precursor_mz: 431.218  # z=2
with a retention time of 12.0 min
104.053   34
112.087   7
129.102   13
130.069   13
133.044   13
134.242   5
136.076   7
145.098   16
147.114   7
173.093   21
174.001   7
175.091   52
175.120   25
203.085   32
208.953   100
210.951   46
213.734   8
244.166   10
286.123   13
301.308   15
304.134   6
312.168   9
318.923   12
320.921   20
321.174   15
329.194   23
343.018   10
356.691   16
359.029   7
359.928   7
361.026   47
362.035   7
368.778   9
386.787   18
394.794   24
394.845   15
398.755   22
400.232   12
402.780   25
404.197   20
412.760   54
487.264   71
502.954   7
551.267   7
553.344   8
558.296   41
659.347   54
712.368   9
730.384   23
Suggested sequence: MATASAPGR [almost certain, 99%]
PTMs: none | Molecular formula: C34H60N12O12S | Theoretical neutral mass: 860.4174 Da | Share of listed intensity explained: 46% | Backbone bonds with an ion: 7 of 8 | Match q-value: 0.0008 | Protein match: Fibulin-7 (FBLN7, Q53RD9) | Residues whose order the peaks leave open: P7-G8
Identified fragments: immonium M at 104.05, immonium R-NH3 at 112.09, int(AT-CO) at 145.10, int(AT) at 173.09, a2 at 175.09, y1 at 175.12, b2 at 203.09, b3-H2O at 286.12, b3 at 304.13, y3-NH3 at 312.17, y7-H2O^2+ at 321.17, y3 at 329.19, y8-H2O^2+ at 356.69, y4 at 400.23, y5 at 487.26, y6 at 558.30, y7 at 659.35, y8-H2O at 712.37, y8 at 730.38

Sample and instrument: Taxon: Homo sapiens. Sample conditions: material: articular cartilage; clinical group: normal (Collins grade 0-1); treatment: no treatment; time: 21 days culture; medium: low-glucose phenol red-free DMEM. Protein digestion was performed with trypsin. For these measurements the instrument was Q Exactive HF-X and fragmentation was done by HCD.